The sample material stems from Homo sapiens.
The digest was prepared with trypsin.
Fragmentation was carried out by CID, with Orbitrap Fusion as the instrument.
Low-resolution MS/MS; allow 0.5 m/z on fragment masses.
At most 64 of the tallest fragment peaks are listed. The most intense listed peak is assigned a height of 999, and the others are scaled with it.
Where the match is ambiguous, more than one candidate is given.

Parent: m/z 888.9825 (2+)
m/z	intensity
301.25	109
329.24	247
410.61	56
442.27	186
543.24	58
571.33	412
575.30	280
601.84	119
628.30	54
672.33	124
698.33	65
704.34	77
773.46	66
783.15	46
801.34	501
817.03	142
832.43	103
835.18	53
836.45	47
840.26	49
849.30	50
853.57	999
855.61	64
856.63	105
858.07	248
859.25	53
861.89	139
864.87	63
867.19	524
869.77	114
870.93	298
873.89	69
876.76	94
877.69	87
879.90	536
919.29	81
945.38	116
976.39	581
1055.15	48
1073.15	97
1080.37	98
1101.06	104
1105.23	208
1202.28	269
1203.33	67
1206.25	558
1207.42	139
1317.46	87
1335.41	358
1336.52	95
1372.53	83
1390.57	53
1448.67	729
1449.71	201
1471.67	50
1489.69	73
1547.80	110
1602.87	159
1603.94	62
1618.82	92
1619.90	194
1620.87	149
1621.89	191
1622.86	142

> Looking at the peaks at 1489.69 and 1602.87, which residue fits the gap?
Observed difference: 113.18. Matching residue: leucine or isoleucine (L/I). Residue mass: 113.08.

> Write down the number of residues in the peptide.
14 residues.

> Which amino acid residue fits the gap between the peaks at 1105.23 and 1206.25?
The two peaks differ by 101.02; this matches threonine (T), residue mass 101.05.

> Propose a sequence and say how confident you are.
[+229.1629]-VLETEGSQESTVIR
Confidence: 0.99

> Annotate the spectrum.
301.25: a1, 329.24: b1, 442.27: b2, 543.24: a3, 571.33: b3, 575.30: y5, 672.33: b4, 704.34: y6, 773.46: a5, 783.15: b5-H2O, 801.34: b5, 832.43: y7, 840.26: b6-H2O, 879.90: parent-H2O 2+, 919.29: y8, 945.38: b7, 976.39: y9, 1105.23: y10, 1202.28: b9, 1203.33: b9 13C, 1206.25: y11, 1207.42: y11 13C, 1317.46: y12-H2O, 1335.41: y12, 1336.52: y12 13C, 1372.53: b11-H2O, 1390.57: b11, 1448.67: y13, 1449.71: y13 13C, 1471.67: b12-H2O, 1489.69: b12, 1602.87: b13, 1603.94: b13 13C